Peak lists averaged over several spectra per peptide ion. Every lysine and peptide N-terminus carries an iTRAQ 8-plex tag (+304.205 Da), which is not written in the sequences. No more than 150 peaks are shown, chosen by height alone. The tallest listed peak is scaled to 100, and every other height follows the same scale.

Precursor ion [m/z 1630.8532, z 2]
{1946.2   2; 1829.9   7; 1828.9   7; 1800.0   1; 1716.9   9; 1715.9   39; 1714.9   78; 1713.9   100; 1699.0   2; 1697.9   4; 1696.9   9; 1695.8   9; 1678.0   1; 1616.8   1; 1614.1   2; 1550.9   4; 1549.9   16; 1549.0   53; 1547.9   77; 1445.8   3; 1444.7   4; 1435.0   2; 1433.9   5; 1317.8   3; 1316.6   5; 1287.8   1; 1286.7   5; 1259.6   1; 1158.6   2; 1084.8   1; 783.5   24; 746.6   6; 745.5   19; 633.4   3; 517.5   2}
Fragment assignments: 517.5 -> b2, 745.5 -> b4, 746.6 -> b4 isotope, 783.5 -> y7, 1158.6 -> y10, 1259.6 -> y11, 1316.6 -> y12, 1444.7 -> y14, 1445.8 -> y14 isotope, 1547.9 -> b12, 1549.0 -> b12 isotope, 1616.8 -> y16, 1695.8 -> y17-18, 1713.9 -> y17, 1714.9 -> y17 isotope, 1828.9 -> y18, 1829.9 -> y18 isotope
Possible identities:
* IVDIPTSALAFDPATGAGTIFDSGTVYTR: high, 90%
Mods: only the fixed ones | Chemical formula: C140[13C]7H230N35[15N]O47 | Bond coverage: 10 of 28

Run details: Species of origin: Arabidopsis thaliana. These are CID spectra. Fragment masses are of low resolution, good to about 0.5 m/z.